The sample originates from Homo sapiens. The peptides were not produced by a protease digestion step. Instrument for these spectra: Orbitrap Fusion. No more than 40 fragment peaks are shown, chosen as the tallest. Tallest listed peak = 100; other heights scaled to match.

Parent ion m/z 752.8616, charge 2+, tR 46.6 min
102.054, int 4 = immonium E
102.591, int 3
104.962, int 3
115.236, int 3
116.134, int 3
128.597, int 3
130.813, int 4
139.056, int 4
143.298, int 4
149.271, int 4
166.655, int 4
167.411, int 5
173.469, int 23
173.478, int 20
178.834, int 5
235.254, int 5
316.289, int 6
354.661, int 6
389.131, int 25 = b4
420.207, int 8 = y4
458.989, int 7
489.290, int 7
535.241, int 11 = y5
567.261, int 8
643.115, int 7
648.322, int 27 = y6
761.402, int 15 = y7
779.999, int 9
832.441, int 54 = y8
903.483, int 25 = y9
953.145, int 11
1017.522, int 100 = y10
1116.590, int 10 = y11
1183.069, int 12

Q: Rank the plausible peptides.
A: SGEDVNAAILDESGK
Assignment confidence: 99%

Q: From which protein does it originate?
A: Protein disulfide-isomerase A4 (PDIA4, P13667), residues 470 to 484.

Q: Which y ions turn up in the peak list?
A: y4, y5, y6, y7, y8, y9, y10 and y11.

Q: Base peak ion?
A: m/z 1017.522: y10, the last 10 residues (NAAILDESGK), charge 1+.